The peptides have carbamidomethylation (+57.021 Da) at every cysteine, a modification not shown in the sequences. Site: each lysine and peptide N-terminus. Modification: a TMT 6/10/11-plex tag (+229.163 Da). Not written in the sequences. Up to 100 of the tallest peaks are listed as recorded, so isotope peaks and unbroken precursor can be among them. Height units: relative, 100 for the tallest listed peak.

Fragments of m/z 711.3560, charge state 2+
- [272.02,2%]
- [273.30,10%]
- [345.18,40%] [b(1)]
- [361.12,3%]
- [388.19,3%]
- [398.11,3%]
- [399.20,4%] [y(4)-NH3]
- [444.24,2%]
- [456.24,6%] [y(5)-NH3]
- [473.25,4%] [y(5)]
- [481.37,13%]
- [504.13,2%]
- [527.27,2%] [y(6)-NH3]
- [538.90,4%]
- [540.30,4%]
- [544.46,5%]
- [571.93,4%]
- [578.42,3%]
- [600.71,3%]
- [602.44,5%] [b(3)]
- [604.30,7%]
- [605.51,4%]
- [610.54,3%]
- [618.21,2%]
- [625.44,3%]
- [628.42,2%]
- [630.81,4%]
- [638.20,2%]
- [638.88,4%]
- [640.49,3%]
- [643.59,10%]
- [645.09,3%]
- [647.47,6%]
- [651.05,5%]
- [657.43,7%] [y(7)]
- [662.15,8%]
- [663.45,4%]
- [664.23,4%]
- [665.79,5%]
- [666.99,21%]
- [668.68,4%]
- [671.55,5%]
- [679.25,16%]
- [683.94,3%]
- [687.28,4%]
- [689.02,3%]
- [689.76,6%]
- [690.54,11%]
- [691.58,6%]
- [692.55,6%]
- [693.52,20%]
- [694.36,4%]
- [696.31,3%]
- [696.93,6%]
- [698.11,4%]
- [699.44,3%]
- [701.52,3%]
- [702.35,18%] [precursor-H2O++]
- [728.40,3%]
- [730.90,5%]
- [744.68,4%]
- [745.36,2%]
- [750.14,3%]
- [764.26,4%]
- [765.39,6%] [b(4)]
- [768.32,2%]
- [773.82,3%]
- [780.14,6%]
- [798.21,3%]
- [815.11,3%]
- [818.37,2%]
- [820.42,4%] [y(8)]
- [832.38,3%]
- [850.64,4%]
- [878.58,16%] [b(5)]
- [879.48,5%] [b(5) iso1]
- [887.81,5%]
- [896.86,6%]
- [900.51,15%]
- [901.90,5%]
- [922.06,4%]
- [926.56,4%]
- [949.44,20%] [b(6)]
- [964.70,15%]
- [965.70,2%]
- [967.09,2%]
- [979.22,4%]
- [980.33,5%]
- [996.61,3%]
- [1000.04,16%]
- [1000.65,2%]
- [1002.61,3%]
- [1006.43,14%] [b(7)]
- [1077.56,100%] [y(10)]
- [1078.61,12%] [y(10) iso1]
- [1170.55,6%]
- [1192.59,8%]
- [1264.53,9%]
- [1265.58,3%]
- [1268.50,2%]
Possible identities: {"DPCYLAGPGSR": 0.99}
Modifications: only the fixed ones
Matched intensity: 38%
Bonds covered: 6 of 10
From protein: Protein Shroom3 (SHROOM3, Q8TF72)
Protein positions: 1266-1276
Species: Homo sapiens
Order not fixed by the main ion series: P2-C3, P8-R11

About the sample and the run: The sample comes from Homo sapiens. Sample conditions: fraction: 18. The protease used was trypsin. Acquisition details: instrument Orbitrap Fusion Lumos, fragmentation CID. Fragment masses are of low resolution, good to about 0.5 m/z.